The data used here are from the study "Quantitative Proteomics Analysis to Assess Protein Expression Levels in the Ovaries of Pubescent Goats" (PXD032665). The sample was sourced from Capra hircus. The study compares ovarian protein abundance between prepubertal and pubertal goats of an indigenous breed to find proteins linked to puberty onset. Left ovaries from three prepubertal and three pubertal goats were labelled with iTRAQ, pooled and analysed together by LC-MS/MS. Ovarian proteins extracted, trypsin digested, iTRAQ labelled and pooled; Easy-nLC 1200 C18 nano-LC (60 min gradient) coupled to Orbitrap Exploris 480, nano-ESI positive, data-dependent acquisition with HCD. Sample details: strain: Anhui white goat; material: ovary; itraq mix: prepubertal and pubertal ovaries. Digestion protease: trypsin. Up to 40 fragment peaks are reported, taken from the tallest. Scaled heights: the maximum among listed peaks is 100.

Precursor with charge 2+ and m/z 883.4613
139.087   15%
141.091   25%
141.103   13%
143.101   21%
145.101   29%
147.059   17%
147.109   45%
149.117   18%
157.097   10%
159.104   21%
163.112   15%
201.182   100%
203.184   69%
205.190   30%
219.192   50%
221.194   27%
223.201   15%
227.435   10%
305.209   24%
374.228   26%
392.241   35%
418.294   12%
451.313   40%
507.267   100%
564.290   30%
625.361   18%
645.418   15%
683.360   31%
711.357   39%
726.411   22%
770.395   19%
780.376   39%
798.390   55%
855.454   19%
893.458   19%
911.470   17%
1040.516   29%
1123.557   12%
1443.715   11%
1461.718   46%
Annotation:
intact tag 305.209
b1 392.241
y1 451.313
b2 507.267
b3 564.290
y2 625.361
a4 683.360
b4 711.357
y3 726.411
a5 770.395
b5-H2O 780.376
b5 798.390
y4 855.454
b6-H2O 893.458
b6 911.470
b7 1040.516
b8-H2O 1123.557
Proposed sequence: [iTRAQ8plex]-SDGFSIETC[Propionamide]K[iTRAQ8plex]
Estimated confidence: 0.90
Modifications: an iTRAQ 8-plex tag on the N-terminus, propionamide on C9 and an iTRAQ 8-plex tag on K10; Molecular formula: C62[13C]14H124N18[15N]2O25S; Error: -5.5 ppm; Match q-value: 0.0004; Observed mass: 1764.908 Da; Stretches of unproven order: none